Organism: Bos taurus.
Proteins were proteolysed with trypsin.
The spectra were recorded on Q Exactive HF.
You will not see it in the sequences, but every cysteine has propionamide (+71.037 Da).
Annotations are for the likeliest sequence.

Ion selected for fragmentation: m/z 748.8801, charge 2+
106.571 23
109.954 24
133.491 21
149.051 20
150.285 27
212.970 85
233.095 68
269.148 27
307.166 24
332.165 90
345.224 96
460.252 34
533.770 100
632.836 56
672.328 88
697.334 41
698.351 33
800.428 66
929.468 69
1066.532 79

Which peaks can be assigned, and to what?
- y9^2+, 533.770
- y3, 345.224
- b3, 332.165
- y6, 672.328
- y9, 1066.532
- y8, 929.468
- b2, 233.095
- y7, 800.428
- y11^2+, 632.836
- b6, 697.334
- y4, 460.252
- y12^2+, 698.351

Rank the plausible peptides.
TMVVHEKPDDLGR (confidence 0.99)

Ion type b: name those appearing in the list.
b2, b3 and b6.

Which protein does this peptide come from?
Superoxide dismutase [Cu-Zn] (SOD1, P00442), residues 115 to 127 (not unique: other genes encoding it, 3).

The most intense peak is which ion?
It is y9^2+ at m/z 533.770: the last 9 residues (HEKPDDLGR), charge 2+.